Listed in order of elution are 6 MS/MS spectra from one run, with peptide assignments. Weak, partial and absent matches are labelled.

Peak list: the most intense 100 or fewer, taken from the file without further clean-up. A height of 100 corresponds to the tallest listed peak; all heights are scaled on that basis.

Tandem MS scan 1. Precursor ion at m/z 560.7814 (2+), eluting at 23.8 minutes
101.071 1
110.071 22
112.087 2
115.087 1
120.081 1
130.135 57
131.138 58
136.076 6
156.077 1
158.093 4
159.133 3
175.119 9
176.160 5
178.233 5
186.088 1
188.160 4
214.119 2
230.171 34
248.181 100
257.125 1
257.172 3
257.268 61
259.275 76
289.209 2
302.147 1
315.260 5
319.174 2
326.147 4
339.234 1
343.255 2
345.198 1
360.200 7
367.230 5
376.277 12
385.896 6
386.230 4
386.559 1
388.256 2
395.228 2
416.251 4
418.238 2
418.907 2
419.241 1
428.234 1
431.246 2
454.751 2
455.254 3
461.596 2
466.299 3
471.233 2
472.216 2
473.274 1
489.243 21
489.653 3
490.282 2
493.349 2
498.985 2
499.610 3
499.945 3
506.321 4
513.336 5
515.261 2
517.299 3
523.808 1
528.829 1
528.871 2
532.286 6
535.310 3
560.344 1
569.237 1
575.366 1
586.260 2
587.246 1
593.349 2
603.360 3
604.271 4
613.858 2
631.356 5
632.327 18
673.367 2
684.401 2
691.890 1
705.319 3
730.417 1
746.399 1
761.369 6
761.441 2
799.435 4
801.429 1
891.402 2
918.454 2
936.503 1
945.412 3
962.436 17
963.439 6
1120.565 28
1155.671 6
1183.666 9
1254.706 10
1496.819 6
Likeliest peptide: (tmt)-WTN(deam)EGQR (75%)
Assignments: y1 (175.119), y3 (360.200), y4 (489.243), y5 (604.271), y6 (705.319), b1 (416.251), b2 (517.299), b3 (632.327), b4 (761.369), y1-NH3 (158.093), y4-H2O (471.233), y4-NH3 (472.216), y5-H2O (586.260), y5-NH3 (587.246), a1 (388.256), precursor (1120.565), imm. Q (101.071), imm. R-NH3 (112.087), cleaved tag (230.171), reporter ion (130.135), reporter ion (131.138)

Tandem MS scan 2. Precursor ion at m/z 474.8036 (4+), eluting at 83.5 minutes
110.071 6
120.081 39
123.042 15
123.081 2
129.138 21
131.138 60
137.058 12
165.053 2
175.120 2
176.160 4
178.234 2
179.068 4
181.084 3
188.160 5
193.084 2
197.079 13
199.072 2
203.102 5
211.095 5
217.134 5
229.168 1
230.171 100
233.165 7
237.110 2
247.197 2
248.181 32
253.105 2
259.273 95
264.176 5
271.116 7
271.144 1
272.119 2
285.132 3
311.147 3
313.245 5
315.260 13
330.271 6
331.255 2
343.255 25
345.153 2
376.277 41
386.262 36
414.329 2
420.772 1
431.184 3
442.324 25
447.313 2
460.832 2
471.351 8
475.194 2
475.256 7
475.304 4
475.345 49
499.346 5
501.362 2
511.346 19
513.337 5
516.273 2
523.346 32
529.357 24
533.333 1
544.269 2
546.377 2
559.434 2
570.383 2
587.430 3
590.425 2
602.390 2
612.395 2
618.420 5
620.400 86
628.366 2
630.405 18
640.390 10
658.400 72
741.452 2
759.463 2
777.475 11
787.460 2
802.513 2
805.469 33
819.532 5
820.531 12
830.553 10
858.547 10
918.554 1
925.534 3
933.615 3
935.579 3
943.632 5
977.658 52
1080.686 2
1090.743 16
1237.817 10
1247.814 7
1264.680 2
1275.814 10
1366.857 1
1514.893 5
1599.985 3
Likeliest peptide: (tmt)-IVSEFIK(tmt)PFK(tmt) picked at isotope +1 (99%)
PTMs: a TMT 6/10/11-plex tag on the N-terminus, a TMT 6/10/11-plex tag on K7 and a TMT 6/10/11-plex tag on K10
Calculated monoisotopic mass: 1894.1900 Da
From protein: Surfactin synthase subunit 1 (srfAA, P27206)
Species: Bacillus subtilis
Assignments: y1 (376.277), y2 (523.346), y3 (620.400), y4 (977.658), y5 (1090.743), y6 (1237.817), y7 (1366.857), b1 (343.255), b2 (442.324), b3 (529.357), b4 (658.400), b5 (805.469), b6 (918.554), b7 (1275.814), y3-H2O (602.390), b3-H2O (511.346), b4-H2O (640.390), b5-H2O (787.460), a1 (315.260), a2 (414.329), a3 (501.362), a4 (630.405), a5 (777.475), a7 (1247.814), int. IK(tmt) (471.351), int. FIK(tmt) (618.420), imm. F (120.081), cleaved tag (230.171), reporter ion (129.138), reporter ion (131.138)

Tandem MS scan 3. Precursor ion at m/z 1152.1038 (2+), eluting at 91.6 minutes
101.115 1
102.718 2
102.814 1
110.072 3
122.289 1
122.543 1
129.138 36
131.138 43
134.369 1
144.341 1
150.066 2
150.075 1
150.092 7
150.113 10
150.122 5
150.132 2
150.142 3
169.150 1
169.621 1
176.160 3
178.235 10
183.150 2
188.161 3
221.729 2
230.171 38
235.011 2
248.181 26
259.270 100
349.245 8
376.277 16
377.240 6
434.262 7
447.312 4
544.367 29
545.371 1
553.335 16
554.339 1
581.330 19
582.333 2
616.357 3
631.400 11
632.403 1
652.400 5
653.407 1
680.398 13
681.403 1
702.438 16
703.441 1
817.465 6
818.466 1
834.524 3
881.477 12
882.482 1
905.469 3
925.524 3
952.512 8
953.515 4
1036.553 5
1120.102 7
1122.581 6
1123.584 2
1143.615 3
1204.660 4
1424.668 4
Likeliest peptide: (tmt)-FGFVSNAM(ox)SLWDASPAK(tmt) picked at isotope +1 (90%) / (tmt)-FGFVSNAMSLW(ox)DASPAK(tmt) picked at isotope +1 (10%)
PTMs: a TMT 6/10/11-plex tag on the N-terminus, oxidation on M8 and a TMT 6/10/11-plex tag on K17
Calculated monoisotopic mass: 2301.1869 Da
From protein: UV DNA damage endonuclease (uvsE, P45864)
Species: Bacillus subtilis
Assignments (first sequence): y1 (376.277), y2 (447.312), y3 (544.367), y4 (631.400), y5 (702.438), y6 (817.465), b1 (377.240), b2 (434.262), b3 (581.330), b4 (680.398), b6 (881.477), b7 (952.512), b9-CH4SO (1122.581), a1 (349.245), a3 (553.335), a4 (652.400), cleaved tag (230.171), reporter ion (129.138), reporter ion (131.138), y3+i (545.371), a3+i (554.339), b3+i (582.333), y4+i (632.403), a4+i (653.407), b4+i (681.403), y5+i (703.441), y6+i (818.466), b6+i (882.482), b7+i (953.515), b9-CH4SO+i (1123.584)

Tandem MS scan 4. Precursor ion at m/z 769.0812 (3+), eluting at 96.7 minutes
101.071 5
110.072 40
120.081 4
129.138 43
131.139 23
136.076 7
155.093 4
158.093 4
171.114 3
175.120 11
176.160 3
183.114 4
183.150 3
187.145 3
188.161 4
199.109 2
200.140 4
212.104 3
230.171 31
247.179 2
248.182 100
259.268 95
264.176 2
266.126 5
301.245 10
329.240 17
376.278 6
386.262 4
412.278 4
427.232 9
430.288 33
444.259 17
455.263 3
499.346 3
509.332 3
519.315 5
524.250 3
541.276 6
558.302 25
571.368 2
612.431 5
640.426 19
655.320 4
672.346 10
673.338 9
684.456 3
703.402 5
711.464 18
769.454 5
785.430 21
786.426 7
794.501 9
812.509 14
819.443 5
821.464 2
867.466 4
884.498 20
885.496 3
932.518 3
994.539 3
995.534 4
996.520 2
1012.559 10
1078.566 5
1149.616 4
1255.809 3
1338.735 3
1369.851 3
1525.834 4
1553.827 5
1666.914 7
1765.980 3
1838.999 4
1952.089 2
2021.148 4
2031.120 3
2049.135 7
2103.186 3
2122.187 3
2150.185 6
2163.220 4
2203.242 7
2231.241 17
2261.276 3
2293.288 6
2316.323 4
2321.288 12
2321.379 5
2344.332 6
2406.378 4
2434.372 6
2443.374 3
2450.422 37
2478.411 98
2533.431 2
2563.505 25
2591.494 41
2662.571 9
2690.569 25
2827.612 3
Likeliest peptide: (tmt)-AAFPSYQTYLLGSVLSGSGR picked at isotope +2 (55%)
Assignments: y1 (175.120), y9 (819.443), y10 (932.518), b3 (519.315), b5 (703.402), y1-NH3 (158.093), y6-H2O (558.302), imm. Q (101.071), imm. F (120.081), imm. Y (136.076), cleaved tag (230.171), reporter ion (129.138), reporter ion (131.139)

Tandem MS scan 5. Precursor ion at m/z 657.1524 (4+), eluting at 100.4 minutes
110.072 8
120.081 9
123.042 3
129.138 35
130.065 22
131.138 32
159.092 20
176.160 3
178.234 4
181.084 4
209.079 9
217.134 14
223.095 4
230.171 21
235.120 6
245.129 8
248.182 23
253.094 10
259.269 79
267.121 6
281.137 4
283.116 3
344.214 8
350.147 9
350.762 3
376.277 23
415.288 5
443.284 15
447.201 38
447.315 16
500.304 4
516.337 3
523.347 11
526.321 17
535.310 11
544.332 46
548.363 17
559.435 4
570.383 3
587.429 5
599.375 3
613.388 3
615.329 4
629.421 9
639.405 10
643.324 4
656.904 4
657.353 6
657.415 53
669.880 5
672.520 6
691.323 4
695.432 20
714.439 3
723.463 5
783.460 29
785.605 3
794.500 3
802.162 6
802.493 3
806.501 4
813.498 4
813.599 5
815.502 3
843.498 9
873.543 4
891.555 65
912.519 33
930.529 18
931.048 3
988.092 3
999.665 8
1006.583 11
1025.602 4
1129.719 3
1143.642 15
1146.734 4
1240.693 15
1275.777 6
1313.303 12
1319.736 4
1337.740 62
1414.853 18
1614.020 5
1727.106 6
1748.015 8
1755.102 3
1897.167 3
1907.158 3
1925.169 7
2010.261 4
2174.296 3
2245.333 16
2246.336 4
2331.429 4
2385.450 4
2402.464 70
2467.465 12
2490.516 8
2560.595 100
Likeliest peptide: (tmt)-K(tmt)LLGEFERPLLM(ox)SIFK(tmt) picked at isotope +1 (90%)
PTMs: a TMT 6/10/11-plex tag on the N-terminus, a TMT 6/10/11-plex tag on K1, oxidation on M12 and a TMT 6/10/11-plex tag on K16
Calculated monoisotopic mass: 2623.5744 Da
From protein: 2,3-diketo-5-methylthiopentyl-1-phosphate enolase (mtnW, O31666)
Species: Bacillus subtilis
Assignments: y1 (376.277), y2 (523.347), y4 (723.463), b1 (587.429), b2^2 (350.762), b3 (813.599), b5 (999.665), b6 (1146.734), b7 (1275.777), b11 (1755.102), y5-CH4SO (806.501), y8-CH4SO (1129.719), b8-NH3 (1414.853), b13-CH4SO (1925.169), a1 (559.435), a2 (672.520), a3 (785.605), a11 (1727.106), precursor^4 (656.904), imm. F (120.081), cleaved tag (230.171), reporter ion (129.138), reporter ion (131.138)

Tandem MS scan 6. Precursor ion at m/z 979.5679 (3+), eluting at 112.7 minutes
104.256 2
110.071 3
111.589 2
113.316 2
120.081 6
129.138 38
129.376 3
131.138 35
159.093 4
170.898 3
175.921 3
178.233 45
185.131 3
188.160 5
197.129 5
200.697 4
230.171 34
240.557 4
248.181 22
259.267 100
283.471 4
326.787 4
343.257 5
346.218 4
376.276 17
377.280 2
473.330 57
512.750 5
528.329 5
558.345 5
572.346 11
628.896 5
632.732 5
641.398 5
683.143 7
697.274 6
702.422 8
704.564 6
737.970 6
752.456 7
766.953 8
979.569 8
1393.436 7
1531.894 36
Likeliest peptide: (tmt)-IAEK(tmt)ENIFQLFFQPALDPK(tmt) picked at isotope +1 (90%)
PTMs: a TMT 6/10/11-plex tag on the N-terminus, a TMT 6/10/11-plex tag on K4 and a TMT 6/10/11-plex tag on K19
Calculated monoisotopic mass: 2934.6828 Da
From protein: Para-nitrobenzyl esterase (pnbA, P37967)
Species: Bacillus subtilis
Assignments: y1 (376.276), y2 (473.330), b1 (343.257), b6^2 (572.346), b8^2 (702.422), b9 (1531.894), int. AEK(tmt) (558.345), imm. F (120.081), cleaved tag (230.171), reporter ion (129.138), reporter ion (131.138), y1+i (377.280)

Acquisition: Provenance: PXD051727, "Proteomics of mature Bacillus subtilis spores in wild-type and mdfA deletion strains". Sample origin: Bacillus subtilis PY79. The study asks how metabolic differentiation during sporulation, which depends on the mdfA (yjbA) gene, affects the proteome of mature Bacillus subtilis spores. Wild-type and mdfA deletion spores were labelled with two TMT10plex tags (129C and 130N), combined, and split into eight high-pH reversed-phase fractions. Recorded for this sample: strain: PY79; material: mature spores; extract: high pH reversed-phase peptide fraction; fraction: 8. Enzyme: trypsin. Acquired on Orbitrap Fusion.